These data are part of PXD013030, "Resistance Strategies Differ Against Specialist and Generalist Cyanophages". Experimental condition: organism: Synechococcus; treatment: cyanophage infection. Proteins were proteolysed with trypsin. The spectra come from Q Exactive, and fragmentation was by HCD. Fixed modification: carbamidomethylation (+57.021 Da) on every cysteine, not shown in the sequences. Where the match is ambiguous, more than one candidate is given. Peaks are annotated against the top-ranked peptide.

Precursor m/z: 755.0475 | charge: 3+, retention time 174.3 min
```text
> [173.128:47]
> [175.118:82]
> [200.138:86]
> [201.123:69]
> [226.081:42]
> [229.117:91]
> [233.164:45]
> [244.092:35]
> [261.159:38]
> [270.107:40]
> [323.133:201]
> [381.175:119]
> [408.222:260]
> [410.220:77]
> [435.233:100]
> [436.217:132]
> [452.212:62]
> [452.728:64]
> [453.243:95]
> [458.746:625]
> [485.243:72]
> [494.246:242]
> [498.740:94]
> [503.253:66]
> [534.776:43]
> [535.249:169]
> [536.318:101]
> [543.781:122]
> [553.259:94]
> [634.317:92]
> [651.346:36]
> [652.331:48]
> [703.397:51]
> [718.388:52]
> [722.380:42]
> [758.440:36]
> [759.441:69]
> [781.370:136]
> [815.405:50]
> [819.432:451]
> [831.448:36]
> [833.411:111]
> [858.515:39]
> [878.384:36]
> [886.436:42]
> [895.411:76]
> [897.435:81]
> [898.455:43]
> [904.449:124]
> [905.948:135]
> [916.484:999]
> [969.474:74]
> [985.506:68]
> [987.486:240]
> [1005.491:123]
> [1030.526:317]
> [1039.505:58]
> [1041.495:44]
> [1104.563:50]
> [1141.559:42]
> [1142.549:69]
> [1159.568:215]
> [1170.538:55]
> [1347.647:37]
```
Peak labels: 175.118 = y1 +R, 536.318 = y4 +LFT, 651.346 = y5 +D, 722.380 = y6 +A, 819.432 = y7 +P, 410.220 = y7++, 916.484 = y8 +P, 458.746 = y8++, 1030.526 = y9 +N, 1159.568 = y10 +E, 905.948 = y17++, 453.243 = b4, 718.388 = b7 +PPA, 833.411 = b8 +D, 904.449 = b9 +A, 1005.491 = b10 +T, 1104.563 = b11 +V, 1347.647 = b13 +EN, 634.317 = y5-NH3, 1141.559 = y10-H2O, 1142.549 = y10-NH3, 897.435 = y17-NH3++, 323.133 = b3-NH3, 435.233 = b4-H2O, 436.217 = b4-NH3, 815.405 = b8-H2O, 886.436 = b9-H2O, 987.486 = b10-H2O, 173.128 = TV-CO internal, 201.123 = TV internal, 226.081 = EN-H2O internal, 229.117 = VE internal, 233.164 = LF-CO internal, 244.092 = EN internal, 261.159 = LF internal, 381.175 = PPAD internal, 452.212 = PPADA internal, 553.259 = PPADAT internal
Likeliest peptide: QPNIPPADATVENPPADLFTR - 99%
Modified residues: none | Monoisotopic mass: 2262.1281 Da | Precursor mass error: -3.3 ppm | Cleavages seen: 13 of 20 | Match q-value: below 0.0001 | Residues the ladder does not order: Q1-I4, P5-A7, L18-T20